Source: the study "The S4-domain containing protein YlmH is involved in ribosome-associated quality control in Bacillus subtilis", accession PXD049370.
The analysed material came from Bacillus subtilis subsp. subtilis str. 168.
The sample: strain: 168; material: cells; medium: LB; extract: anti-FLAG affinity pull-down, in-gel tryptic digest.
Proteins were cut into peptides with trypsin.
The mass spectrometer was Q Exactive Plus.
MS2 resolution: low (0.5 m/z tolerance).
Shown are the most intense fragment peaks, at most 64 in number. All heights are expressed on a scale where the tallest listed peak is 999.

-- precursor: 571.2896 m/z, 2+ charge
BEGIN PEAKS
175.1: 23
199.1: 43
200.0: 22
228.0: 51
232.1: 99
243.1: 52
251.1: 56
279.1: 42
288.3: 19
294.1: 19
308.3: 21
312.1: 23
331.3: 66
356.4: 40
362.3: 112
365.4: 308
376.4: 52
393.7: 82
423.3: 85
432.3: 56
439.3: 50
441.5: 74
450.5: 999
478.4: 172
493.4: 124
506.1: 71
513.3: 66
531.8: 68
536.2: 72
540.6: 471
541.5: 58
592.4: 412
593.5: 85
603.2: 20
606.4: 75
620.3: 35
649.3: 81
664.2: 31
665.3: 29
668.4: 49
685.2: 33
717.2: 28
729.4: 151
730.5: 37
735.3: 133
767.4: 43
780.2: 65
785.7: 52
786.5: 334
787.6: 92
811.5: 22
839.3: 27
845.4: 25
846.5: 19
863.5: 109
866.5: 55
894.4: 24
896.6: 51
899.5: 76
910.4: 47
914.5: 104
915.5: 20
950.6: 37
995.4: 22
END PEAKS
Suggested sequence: (+26.02)-TDLGHNFVGR (0.85)
PTMs: an acetaldehyde adduct on the N-terminus; Error: -2.6 ppm; Backbone bonds with an ion: 8 of 9; Taxon: Bacillus subtilis; Residues the ladder does not order: T1-D2
Fragment matches: 175.1 (y1) | 232.1 (y2) | 243.1 (b2) | 331.3 (y3) | 365.4 (y6++) | 393.7 (y7++) | 450.5 (y8++) | 478.4 (y4) | 592.4 (y5) | 593.5 (y5 M+1) | 729.4 (y6) | 730.5 (y6 M+1) | 786.5 (y7) | 787.6 (y7 M+1) | 811.5 (b7) | 899.5 (y8) | 910.4 (b8)